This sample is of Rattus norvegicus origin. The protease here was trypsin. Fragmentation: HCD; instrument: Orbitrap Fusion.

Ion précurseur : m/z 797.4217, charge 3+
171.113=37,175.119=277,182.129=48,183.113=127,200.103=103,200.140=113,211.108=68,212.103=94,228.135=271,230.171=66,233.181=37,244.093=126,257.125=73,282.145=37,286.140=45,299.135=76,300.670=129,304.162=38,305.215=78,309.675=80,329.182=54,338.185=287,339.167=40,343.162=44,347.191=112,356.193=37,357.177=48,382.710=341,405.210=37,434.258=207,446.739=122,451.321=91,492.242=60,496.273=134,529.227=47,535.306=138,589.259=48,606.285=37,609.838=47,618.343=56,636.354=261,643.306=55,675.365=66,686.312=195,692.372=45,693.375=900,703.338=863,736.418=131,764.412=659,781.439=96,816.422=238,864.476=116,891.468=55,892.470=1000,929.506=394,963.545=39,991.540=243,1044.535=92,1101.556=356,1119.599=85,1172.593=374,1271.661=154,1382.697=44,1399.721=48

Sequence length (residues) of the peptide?
Its length is 20 residues.

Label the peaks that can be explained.
- 892.470: b6
- 693.375: b4
- 703.338: y6
- 764.412: b5
- 929.506: y8
- 1172.593: y11
- 1101.556: y10
- 175.119: y1
- 228.135: int QV
- 636.354: b3
- 991.540: b7
- 816.422: y7
- 434.258: b1
- 686.312: y6-NH3
- 1271.661: y12
- 535.306: b2
- 736.418: a5
- 244.093: int AGD
- 864.476: a6
- 200.140: int QV-CO
- 200.103: int AQ
- 212.103: int PN
- 1044.535: y9
- 1119.599: b8
- 305.215: intact tag
- 299.135: int PNS
- 257.125: int GAQ
- 675.365: b4-H2O
- 492.242: y4
- 618.343: b3-H2O
- 589.259: y5-NH3
- 1399.721: y13
- 357.177: int AGDL
- 529.227: int PNSTE
- 286.140: int GDL
- 1382.697: y13-NH3
- 343.162: int VAGD
- 963.545: a7
- 304.162: y2
- 171.113: int VA
- 356.193: int QVQ
- 405.210: y3
- 606.285: y5

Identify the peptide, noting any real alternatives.
(tmtpro)-ETTGAQVQVAGDLLPNSTER - very strong